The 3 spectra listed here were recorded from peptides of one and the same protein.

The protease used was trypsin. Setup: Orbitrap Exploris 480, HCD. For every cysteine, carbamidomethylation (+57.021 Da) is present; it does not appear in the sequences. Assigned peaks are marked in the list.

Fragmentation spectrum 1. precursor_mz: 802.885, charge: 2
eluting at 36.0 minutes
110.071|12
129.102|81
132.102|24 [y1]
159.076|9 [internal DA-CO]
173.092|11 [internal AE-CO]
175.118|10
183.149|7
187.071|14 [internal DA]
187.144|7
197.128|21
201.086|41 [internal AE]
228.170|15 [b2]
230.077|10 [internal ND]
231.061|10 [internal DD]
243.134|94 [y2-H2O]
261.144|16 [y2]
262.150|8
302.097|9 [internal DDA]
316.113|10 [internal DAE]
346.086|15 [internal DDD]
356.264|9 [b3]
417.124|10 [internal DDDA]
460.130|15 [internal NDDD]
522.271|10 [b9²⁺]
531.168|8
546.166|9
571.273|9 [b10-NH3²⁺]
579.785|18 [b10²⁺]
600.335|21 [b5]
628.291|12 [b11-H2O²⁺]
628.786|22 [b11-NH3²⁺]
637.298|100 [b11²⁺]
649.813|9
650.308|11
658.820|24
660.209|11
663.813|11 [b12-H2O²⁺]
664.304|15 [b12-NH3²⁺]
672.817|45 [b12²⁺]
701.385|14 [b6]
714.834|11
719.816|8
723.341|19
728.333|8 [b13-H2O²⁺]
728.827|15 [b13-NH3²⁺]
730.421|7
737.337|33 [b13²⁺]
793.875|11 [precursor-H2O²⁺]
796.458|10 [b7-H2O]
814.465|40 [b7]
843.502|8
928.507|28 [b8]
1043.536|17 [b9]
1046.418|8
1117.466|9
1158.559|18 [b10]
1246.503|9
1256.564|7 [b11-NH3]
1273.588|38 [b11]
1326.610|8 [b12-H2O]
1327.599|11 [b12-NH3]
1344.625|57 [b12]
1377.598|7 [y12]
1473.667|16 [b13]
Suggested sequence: KVKEDTLNDDDAEL [very high, 99%]

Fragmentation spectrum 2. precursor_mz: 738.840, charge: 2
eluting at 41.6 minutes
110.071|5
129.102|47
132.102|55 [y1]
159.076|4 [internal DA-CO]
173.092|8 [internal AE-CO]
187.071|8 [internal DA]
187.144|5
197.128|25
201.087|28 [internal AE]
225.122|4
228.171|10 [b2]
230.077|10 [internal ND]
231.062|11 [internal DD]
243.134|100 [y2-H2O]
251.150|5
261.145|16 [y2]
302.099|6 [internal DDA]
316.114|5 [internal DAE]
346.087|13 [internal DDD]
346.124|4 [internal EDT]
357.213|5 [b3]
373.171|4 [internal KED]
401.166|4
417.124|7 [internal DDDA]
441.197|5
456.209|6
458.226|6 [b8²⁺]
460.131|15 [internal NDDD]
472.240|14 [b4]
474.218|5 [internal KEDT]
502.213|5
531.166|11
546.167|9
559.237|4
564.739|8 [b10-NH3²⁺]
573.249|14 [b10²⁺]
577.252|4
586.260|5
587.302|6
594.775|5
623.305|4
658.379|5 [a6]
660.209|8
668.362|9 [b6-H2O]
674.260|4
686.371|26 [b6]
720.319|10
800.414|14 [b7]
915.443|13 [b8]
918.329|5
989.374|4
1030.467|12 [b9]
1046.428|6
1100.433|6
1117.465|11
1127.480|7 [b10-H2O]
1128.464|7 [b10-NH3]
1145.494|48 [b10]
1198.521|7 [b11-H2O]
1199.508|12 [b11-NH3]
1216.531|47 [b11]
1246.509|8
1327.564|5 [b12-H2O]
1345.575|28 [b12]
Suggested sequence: VKEDTLNDDDAEL [high, 95%]

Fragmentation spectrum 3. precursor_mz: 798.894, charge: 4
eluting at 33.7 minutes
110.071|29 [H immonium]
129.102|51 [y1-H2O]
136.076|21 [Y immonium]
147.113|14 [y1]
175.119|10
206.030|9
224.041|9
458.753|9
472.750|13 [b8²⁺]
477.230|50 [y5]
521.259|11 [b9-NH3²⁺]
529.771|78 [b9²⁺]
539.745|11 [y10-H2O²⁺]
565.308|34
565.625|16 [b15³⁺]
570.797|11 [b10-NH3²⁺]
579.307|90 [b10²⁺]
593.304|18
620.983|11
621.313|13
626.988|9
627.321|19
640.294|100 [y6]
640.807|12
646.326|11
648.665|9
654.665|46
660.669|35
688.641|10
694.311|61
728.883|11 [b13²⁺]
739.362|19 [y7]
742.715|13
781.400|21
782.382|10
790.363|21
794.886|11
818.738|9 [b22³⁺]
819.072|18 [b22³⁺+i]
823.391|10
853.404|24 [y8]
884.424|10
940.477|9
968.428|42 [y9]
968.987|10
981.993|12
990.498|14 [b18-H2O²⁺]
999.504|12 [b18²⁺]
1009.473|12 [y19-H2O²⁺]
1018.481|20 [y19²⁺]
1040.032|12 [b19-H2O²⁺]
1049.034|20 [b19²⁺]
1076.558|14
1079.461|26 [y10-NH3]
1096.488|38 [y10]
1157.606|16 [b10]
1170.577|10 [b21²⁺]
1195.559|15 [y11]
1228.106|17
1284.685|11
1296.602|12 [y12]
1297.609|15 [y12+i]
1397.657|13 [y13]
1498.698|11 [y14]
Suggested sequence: IGLKHEEHNVPTTHTTTTVQDNVYGGTDK [very high, 99%]

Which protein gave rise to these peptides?
(rape) hypothetical protein (BnaAnng35040D, A0A078JTB5, Brassica napus).

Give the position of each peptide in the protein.
IGLKHEEHNVPTTHTTTTVQDNVYGGTDK (44-72), KVKEDTLNDDDAEL (284-297), VKEDTLNDDDAEL (285-297).

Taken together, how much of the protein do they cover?
A total of 43 of 297 residues (14%).